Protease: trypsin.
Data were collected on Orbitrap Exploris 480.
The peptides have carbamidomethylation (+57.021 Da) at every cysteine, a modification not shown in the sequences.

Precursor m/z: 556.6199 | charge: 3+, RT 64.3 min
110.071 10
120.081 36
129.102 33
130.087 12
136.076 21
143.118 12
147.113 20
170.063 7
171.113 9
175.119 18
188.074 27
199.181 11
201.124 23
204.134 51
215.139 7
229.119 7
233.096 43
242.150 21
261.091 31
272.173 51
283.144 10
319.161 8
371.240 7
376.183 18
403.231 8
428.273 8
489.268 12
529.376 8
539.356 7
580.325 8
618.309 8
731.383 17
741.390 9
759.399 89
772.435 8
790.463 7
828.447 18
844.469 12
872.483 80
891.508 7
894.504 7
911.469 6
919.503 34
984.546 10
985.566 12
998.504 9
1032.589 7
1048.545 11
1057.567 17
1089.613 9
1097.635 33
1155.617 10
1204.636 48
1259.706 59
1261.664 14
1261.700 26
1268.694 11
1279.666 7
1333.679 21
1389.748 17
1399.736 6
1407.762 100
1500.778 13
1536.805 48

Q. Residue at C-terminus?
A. Lysine, written K.

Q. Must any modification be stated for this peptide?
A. No, there is none to report.

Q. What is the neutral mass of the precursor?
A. Subtract 1.00728 from the m/z and multiply the result by 3: 1666.838 Da.

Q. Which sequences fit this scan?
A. MEFYIRPIEIGDGK
Confidence: very high
Alternatives: -

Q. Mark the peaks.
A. 120.081: immonium F; 129.102: y1-H2O; 130.087: y1-NH3; 136.076: immonium Y; 147.113: y1; 204.134: y2; 233.096: a2; 261.091: b2; 319.161: y3; 376.183: y4; 489.268: y5; 580.325: int. FYIR; 618.309: y6; 828.447: y8; 984.546: y9; 1097.635: y10; 1389.748: y12-H2O; 1407.762: y12; 1536.805: y13

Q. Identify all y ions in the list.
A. y1, y2, y3, y4, y5, y6, y8, y9, y10, y12 and y13.

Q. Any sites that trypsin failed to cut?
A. No site was missed.